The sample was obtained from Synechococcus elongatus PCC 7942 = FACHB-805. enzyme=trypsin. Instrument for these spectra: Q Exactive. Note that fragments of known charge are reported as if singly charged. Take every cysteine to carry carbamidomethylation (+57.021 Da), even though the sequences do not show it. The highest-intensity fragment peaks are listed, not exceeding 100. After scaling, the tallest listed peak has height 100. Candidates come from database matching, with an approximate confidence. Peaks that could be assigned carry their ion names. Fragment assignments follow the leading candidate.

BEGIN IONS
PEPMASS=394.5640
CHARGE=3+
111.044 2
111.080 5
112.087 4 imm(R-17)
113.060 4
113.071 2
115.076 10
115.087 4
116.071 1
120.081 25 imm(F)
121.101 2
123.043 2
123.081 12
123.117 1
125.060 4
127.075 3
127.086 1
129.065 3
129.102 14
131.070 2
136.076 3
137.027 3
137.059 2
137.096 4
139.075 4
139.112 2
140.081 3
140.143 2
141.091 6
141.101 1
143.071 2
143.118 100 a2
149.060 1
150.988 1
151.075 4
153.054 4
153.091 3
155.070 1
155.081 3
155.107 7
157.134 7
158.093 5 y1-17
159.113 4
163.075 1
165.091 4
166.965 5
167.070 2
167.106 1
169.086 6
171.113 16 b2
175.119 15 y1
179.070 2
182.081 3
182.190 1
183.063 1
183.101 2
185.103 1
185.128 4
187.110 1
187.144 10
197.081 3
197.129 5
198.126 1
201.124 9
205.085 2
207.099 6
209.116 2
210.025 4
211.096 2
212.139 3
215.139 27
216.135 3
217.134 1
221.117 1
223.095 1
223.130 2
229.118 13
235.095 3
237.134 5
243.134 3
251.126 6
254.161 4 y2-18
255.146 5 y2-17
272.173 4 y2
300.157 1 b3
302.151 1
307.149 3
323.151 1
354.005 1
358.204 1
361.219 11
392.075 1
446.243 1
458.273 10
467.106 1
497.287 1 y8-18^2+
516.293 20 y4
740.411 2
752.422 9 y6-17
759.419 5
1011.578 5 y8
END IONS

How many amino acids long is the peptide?
Peptide length = 10 residues.

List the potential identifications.
GIELPRPFPR [0.95]

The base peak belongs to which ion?
m/z 143.118 is a2: the first 2 residues (GI), charge 1+, minus CO.